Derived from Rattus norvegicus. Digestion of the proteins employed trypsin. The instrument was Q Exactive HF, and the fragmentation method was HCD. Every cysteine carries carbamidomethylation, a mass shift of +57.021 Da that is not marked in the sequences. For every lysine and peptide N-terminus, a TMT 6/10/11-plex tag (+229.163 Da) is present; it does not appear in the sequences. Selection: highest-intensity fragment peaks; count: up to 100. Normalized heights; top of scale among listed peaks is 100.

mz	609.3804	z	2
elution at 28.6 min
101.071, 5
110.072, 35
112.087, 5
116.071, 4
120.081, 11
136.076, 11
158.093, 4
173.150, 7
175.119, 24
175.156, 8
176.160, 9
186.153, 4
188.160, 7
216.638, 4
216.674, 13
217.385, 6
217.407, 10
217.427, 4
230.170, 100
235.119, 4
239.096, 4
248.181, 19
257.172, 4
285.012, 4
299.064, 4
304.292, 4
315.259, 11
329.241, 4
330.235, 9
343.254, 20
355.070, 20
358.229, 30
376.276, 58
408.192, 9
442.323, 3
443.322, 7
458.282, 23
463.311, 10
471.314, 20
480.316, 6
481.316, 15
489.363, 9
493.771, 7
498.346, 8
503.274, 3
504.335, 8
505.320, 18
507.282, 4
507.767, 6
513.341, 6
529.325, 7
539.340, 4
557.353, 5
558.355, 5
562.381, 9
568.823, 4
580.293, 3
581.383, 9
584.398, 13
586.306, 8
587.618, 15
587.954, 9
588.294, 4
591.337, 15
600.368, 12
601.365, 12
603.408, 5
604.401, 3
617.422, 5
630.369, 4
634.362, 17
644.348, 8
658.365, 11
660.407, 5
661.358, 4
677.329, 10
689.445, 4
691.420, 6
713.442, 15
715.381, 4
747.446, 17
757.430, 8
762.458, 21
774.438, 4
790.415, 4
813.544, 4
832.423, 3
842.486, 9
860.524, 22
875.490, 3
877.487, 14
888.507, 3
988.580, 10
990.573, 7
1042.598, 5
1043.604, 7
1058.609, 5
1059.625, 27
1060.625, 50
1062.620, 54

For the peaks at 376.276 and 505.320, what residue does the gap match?
Between the peaks lies a gap of 129.044, matching glutamate (E), for which the residue mass is 129.043.

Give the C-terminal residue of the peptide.
That is lysine (K).

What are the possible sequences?
  IAGLEEK (confidence 0.95)

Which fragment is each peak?
230.170: whole tag, 315.259: a1, 343.254: b1, 376.276: y1, 443.322: a3, 471.314: b3, 505.320: y2, 584.398: b4, 600.368: precursor-H2O^2, 634.362: y3, 713.442: b5, 747.446: y4, 842.486: b6

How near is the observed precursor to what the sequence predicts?
The error is +2.4 ppm relative to the theoretical m/z of 609.3789.